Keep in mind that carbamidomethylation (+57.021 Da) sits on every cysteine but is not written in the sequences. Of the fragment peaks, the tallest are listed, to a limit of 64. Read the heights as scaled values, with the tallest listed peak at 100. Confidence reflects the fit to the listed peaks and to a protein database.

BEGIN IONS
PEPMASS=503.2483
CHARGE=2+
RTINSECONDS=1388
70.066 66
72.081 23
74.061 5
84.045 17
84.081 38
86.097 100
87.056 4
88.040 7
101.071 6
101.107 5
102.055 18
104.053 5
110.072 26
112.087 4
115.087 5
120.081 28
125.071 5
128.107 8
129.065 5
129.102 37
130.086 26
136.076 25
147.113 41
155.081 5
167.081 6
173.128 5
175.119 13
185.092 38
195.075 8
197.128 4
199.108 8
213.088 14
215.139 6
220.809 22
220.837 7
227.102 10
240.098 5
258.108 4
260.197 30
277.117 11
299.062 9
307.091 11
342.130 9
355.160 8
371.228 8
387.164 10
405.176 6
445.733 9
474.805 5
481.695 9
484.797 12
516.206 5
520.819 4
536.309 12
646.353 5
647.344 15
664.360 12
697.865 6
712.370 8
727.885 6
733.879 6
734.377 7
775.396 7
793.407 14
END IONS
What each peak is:
147.113	y1
260.197	y2
536.309	y4
664.360	y5
793.407	y6
445.733	y7++
213.088	b2
342.130	b3
129.102	y1-H2O
130.086	y1-NH3
371.228	y3-H2O
646.353	y5-H2O
647.344	y5-NH3
775.396	y6-H2O
195.075	b2-H2O
88.040	a1
185.092	a2
199.108	internal PE-CO
227.102	internal PE
240.098	internal EQ-H2O
258.108	internal EQ
277.117	internal FE
355.160	internal PEQ
387.164	internal EQF-H2O
405.176	internal EQF
70.066	P immonium
84.045	E-H2O immonium
84.081	K-NH3 immonium
86.097	L/I immonium
101.071	Q immonium
101.107	K immonium
102.055	E immonium
120.081	F immonium
Assignment: DPEQFELK - 0.99
PTMs: none
Elemental formula: C45H68N10O16
Monoisotopic mass: 1004.4815 Da
Share of listed intensity explained: 70%
Backbone bonds with an ion: 6 of 7
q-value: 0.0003
Neutral mass: 1004.482 Da

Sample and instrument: Organism: Plasmodium falciparum 3D7. Sample details: material: asexual blood-stage parasites (saponin-isolated); genotype: PfCullin-2-cDDHA knock-in (HA-tagged); treatment: bait PfCullin-2-HA; extract: anti-HA immunoprecipitate. Digestion was done with trypsin. Note that the data were acquired on Q Exactive HF with HCD fragmentation.